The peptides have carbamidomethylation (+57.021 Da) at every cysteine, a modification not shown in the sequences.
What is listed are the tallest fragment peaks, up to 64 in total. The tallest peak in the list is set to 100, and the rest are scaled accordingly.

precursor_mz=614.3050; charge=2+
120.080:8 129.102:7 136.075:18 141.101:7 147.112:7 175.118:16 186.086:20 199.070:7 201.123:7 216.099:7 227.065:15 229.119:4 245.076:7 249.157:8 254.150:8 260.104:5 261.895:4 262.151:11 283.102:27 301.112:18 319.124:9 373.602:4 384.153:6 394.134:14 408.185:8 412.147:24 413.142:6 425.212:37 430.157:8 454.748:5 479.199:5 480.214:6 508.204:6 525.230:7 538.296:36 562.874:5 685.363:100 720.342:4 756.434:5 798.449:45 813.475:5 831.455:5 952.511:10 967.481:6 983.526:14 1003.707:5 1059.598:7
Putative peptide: EDGQIFIYSR (high)
Share of listed intensity explained: 66%
Measured neutral mass: 1226.595 Da
Stretches of unproven order: E1-D2, G3-Q4
Peak identities: 175.12 -> y1 | 262.15 -> y2 | 425.21 -> y3 | 538.30 -> y4 | 685.36 -> y5 | 798.45 -> y6 | 983.53 -> y8 | 245.08 -> b2 | 430.16 -> b4 | 408.19 -> y3-NH3 | 454.75 -> y7-H2O++ | 227.07 -> b2-H2O | 412.15 -> b4-H2O | 525.23 -> b5-H2O | 186.09 -> internal GQ | 301.11 -> internal DGQ | 120.08 -> immonium F | 136.08 -> immonium Y

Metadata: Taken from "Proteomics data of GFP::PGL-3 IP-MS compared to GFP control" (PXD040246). The analysed material came from Caenorhabditis elegans. Proteolytic enzyme: trypsin. Peptides were fragmented with HCD and the spectra were recorded on Orbitrap Exploris 480.